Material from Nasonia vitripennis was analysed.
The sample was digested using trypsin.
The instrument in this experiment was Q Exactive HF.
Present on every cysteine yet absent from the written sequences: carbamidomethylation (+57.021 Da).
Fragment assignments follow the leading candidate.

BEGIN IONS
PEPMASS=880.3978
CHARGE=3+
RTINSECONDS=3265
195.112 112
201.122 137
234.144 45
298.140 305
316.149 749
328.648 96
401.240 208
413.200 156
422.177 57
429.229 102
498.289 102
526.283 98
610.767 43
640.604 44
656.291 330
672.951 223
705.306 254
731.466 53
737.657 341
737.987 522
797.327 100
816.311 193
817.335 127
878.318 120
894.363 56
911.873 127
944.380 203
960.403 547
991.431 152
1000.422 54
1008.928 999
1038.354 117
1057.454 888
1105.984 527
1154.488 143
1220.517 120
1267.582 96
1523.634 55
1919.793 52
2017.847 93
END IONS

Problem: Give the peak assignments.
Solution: y3 (422.177), y5 (656.291), y5 2+ (328.648), y6 (816.311), y7 (944.380), y8 (1057.454), y9 (1220.517), y9 2+ (610.767), y12 (1523.634), y15 2+ (911.873), y16 (1919.793), y16 2+ (960.403), y17 2+ (1008.928), y19 2+ (1105.984), b2 (201.122), b3 (316.149), b4 (429.229), b5 (526.283), y17-NH3 2+ (1000.422), b3-H2O (298.140), a4 (401.240), a5 (498.289), internal PP (195.112), internal SDLP (413.200)

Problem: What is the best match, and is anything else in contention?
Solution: LSDLPPPPPSDTSDYIQCPHCSR (prob. 0.99)

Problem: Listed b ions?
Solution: b2, b3, b4 and b5.

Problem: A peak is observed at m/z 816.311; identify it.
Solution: At m/z 816.311 the ion is y6, which denotes the last 6 residues (CPHCSR), charge 1+.

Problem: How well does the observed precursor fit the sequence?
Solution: Calculated m/z: 880.4003; error: -2.9 ppm.

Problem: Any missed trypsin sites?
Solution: Missed cleavages: none.